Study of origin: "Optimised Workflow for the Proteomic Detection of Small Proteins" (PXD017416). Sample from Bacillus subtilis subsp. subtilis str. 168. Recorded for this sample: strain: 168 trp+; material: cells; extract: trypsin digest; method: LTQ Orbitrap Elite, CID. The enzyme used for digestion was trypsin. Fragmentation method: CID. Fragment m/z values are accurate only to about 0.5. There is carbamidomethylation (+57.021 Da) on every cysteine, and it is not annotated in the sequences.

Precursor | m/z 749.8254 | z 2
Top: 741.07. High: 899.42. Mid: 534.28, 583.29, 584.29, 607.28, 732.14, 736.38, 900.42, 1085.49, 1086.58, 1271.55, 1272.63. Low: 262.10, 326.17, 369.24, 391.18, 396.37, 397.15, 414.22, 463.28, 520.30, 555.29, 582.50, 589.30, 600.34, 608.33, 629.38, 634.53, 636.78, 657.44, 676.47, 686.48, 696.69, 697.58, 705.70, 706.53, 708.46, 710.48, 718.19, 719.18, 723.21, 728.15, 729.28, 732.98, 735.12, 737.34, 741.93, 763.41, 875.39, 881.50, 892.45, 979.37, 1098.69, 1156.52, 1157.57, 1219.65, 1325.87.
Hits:
1. QVDAWYESEESR, probability 0.99
Modifications: none; Chemical formula: C64H91N17O25; Theoretical neutral mass: 1497.6372 Da; Matched intensity: 79%; Bond coverage: 9 of 11; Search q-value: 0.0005; Protein: Menaquinol:cytochrome c reductase iron-sulfur subunit (qcrA, P46911); Measured neutral mass: 1497.636 Da; Peptide ends: one end was not made by the enzyme; Residues whose order the peaks leave open: Q1-V2, S11-R12
Ions assigned: 262.10 y2+, 391.18 y3+, 520.30 y4+, 607.28 y5+, 736.38 y6+, 899.42 y7+, 1085.49 y8+, 1156.52 y9+, 1271.55 y10+, 600.34 b5+, 763.41 b6+, 892.45 b7+, 718.19 y6-H2O+, 534.28 y8-H2O++, 326.17 b3-NH3+, 397.15 b4-NH3+, 583.29 b5-NH3+, 741.07 p-H2O++, 584.29 b5-NH3+ isotope, 608.33 y5+ isotope, 737.34 y6+ isotope, 900.42 y7+ isotope, 1086.58 y8+ isotope, 1157.57 y9+ isotope, 1272.63 y10+ isotope